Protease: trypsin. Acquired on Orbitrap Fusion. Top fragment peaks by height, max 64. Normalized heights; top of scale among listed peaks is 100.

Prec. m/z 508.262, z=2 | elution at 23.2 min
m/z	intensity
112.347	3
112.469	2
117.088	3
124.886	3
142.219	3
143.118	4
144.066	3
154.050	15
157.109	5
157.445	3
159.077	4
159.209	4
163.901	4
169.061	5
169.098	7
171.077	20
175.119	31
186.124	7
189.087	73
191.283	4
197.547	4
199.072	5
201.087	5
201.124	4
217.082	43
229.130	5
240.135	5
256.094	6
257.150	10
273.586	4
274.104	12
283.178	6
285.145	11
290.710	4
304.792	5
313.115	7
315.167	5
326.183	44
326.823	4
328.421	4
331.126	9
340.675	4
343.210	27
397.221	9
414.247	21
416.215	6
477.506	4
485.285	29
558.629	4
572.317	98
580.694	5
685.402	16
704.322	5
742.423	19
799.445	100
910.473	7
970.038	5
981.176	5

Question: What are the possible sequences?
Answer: SEGGLSAAPAR
Confidence: 0.99

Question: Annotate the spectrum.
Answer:
799.445: y9+
572.317: y6+
189.087: a2+
326.183: y3-NH3+
217.082: b2+
175.119: y1+
485.285: y5+
343.210: y3+
414.247: y4+
742.423: y8+
685.402: y7+
274.104: b3+
397.221: y4-NH3+
331.126: b4+
313.115: b4-H2O+
169.098: internal AP
910.473: y10-H2O+
256.094: b3-H2O+
229.130: y2-NH3+
240.135: internal AAP
157.109: y1-H2O+
315.167: internal GGLS
199.072: b2-H2O+
201.124: internal LS
159.077: internal SA

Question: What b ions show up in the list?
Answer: b2, b3 and b4.

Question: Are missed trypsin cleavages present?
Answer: No missed cleavages.